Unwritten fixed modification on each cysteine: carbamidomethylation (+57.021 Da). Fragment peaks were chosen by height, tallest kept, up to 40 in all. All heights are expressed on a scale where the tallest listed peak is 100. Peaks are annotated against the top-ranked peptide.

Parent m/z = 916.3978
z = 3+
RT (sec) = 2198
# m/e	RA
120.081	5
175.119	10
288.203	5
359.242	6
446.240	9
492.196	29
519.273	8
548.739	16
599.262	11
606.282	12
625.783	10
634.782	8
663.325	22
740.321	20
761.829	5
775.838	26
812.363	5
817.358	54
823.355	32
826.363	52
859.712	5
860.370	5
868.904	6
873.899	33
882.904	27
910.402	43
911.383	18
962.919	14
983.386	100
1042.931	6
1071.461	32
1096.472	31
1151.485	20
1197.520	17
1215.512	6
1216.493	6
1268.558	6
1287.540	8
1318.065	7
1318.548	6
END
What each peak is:
| m/z | ion |
|---|---|
| 175.12 | y_1 |
| 288.20 | y_2 |
| 359.24 | y_3 |
| 519.27 | y_4 |
| 663.33 | y_6 |
| 823.36 | y_7 |
| 983.39 | y_8 |
| 492.20 | y_8²⁺ |
| 1096.47 | y_9 |
| 548.74 | y_9²⁺ |
| 1197.52 | y_10 |
| 599.26 | y_10²⁺ |
| 1268.56 | y_11 |
| 634.78 | y_11²⁺ |
| 1151.49 | y_20²⁺ |
| 1215.51 | y_21²⁺ |
| 446.24 | b_4 |
| 625.78 | b_10²⁺ |
| 740.32 | b_13²⁺ |
| 775.84 | b_14²⁺ |
| 826.36 | b_15²⁺ |
| 882.90 | b_16²⁺ |
| 962.92 | b_17²⁺ |
| 1042.93 | b_18²⁺ |
| 817.36 | b_15-H2O²⁺ |
| 873.90 | b_16-H2O²⁺ |
| 910.40 | precursor-H2O³⁺ |
| 120.08 | imm F |
Possible identities:
1. IGFQCPERFDGGDATICCGSCALR - 0.99
Neutral mass: 2746.172 Da; Order not fixed by the main ion series: I1-F3, C5-D10, G11-D13, G19-S20

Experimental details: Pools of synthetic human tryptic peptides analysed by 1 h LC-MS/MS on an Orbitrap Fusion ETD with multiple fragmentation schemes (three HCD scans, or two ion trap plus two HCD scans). Recorded for this sample: run type: standard. Fragmentation was carried out by HCD. Material: synthetic peptides.